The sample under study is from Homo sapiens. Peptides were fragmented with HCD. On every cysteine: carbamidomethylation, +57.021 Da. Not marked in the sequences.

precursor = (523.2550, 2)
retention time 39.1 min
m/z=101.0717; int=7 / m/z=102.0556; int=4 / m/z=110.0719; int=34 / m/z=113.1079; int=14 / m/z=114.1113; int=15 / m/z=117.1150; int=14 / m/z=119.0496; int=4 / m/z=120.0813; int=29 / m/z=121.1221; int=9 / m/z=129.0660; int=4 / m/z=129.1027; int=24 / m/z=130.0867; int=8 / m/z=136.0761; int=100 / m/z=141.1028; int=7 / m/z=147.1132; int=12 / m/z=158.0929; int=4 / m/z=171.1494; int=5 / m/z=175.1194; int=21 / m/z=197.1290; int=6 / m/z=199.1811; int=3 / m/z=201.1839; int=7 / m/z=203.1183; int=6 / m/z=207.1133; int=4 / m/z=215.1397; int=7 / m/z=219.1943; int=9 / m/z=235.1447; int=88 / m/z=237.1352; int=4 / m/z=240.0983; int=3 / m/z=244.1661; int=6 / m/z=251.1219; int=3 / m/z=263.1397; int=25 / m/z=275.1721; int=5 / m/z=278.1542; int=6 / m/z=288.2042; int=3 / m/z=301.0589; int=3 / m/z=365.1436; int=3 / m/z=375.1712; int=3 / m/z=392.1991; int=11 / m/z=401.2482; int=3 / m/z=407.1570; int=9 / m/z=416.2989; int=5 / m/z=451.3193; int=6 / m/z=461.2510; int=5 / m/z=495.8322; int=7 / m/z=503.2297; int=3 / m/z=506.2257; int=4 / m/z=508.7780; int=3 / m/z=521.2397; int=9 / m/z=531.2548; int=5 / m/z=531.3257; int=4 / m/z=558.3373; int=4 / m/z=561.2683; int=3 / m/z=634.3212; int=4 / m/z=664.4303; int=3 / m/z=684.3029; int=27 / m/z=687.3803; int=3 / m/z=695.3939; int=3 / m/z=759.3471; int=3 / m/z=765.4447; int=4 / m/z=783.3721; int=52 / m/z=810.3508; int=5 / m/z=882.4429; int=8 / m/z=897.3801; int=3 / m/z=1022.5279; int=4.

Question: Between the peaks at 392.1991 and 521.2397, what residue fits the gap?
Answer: Peak-to-peak difference 129.0406; matches glutamate (E), residue mass 129.0426.

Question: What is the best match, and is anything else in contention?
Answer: YVVYENMK
Conf.: 0.99
Not ruled out: none

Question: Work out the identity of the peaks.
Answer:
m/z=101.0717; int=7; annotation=none / m/z=102.0556; int=4; annotation=Imm-E / m/z=110.0719; int=34; annotation=none / m/z=113.1079; int=14; annotation=none / m/z=114.1113; int=15; annotation=none / m/z=117.1150; int=14; annotation=none / m/z=119.0496; int=4; annotation=none / m/z=120.0813; int=29; annotation=none / m/z=121.1221; int=9; annotation=none / m/z=129.0660; int=4; annotation=none / m/z=129.1027; int=24; annotation=y1-18 / m/z=130.0867; int=8; annotation=y1-17 / m/z=136.0761; int=100; annotation=Imm-Y / m/z=141.1028; int=7; annotation=none / m/z=147.1132; int=12; annotation=y1 / m/z=158.0929; int=4; annotation=none / m/z=171.1494; int=5; annotation=none / m/z=175.1194; int=21; annotation=none / m/z=197.1290; int=6; annotation=none / m/z=199.1811; int=3; annotation=none / m/z=201.1839; int=7; annotation=none / m/z=203.1183; int=6; annotation=none / m/z=207.1133; int=4; annotation=none / m/z=215.1397; int=7; annotation=none / m/z=219.1943; int=9; annotation=none / m/z=235.1447; int=88; annotation=a2 / m/z=237.1352; int=4; annotation=none / m/z=240.0983; int=3; annotation=none / m/z=244.1661; int=6; annotation=none / m/z=251.1219; int=3; annotation=none / m/z=263.1397; int=25; annotation=b2 / m/z=275.1721; int=5; annotation=none / m/z=278.1542; int=6; annotation=y2 / m/z=288.2042; int=3; annotation=none / m/z=301.0589; int=3; annotation=none / m/z=365.1436; int=3; annotation=none / m/z=375.1712; int=3; annotation=y3-17 / m/z=392.1991; int=11; annotation=y3 / m/z=401.2482; int=3; annotation=none / m/z=407.1570; int=9; annotation=internal YEN / m/z=416.2989; int=5; annotation=none / m/z=451.3193; int=6; annotation=none / m/z=461.2510; int=5; annotation=none / m/z=495.8322; int=7; annotation=none / m/z=503.2297; int=3; annotation=y4-18 / m/z=506.2257; int=4; annotation=internal VYEN / m/z=508.7780; int=3; annotation=none / m/z=521.2397; int=9; annotation=y4 / m/z=531.2548; int=5; annotation=none / m/z=531.3257; int=4; annotation=none / m/z=558.3373; int=4; annotation=none / m/z=561.2683; int=3; annotation=none / m/z=634.3212; int=4; annotation=none / m/z=664.4303; int=3; annotation=none / m/z=684.3029; int=27; annotation=y5 / m/z=687.3803; int=3; annotation=none / m/z=695.3939; int=3; annotation=none / m/z=759.3471; int=3; annotation=none / m/z=765.4447; int=4; annotation=none / m/z=783.3721; int=52; annotation=y6 / m/z=810.3508; int=5; annotation=none / m/z=882.4429; int=8; annotation=y7 / m/z=897.3801; int=3; annotation=none / m/z=1022.5279; int=4; annotation=none.

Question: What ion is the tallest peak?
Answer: The ion Imm-Y gives the peak at m/z 136.0761; it corresponds to the immonium ion of tyrosine.

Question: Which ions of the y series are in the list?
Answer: y1, y2, y3, y4, y5, y6 and y7.